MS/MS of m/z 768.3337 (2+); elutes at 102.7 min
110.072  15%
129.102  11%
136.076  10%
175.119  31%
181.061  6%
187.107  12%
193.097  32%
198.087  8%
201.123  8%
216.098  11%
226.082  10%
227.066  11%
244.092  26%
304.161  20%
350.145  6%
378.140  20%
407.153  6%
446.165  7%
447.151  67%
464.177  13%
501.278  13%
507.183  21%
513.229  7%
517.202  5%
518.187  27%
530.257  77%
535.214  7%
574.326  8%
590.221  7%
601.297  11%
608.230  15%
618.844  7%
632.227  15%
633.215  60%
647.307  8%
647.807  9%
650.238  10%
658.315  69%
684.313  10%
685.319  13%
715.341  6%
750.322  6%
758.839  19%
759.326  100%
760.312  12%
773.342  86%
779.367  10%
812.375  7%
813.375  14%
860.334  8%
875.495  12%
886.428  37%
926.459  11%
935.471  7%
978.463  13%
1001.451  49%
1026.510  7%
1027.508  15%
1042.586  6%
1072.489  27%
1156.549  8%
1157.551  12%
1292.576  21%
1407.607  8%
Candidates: no confident match
Neutral mass: 1534.653 Da

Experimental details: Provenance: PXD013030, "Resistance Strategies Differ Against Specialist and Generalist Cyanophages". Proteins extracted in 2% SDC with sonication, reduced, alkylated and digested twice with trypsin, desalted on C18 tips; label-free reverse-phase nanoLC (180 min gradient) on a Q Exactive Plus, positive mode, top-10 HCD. Experimental condition: organism: Synechococcus; treatment: cyanophage infection. The digest was prepared with trypsin. For these spectra the fragmentation method was HCD.